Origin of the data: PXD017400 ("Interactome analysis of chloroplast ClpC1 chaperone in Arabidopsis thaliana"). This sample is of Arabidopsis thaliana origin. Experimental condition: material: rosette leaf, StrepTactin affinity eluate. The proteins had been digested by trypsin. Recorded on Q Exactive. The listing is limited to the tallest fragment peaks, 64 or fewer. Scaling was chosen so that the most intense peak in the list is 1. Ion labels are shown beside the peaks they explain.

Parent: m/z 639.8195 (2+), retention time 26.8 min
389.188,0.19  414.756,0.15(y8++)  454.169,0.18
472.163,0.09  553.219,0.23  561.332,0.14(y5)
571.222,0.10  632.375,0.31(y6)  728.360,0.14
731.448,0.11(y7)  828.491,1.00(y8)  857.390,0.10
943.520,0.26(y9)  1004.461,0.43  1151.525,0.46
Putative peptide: DGYDPVASVLSR (prob. 90%)
Modifications: none | Formula: C55H87N15O20 | Monoisotopic mass: 1277.6252 Da | Precursor mass error: -0.6 ppm | Intensity explained: 50% | Observed mass: 1277.624 Da | Stretches of unproven order: D1-Y3, S8-R12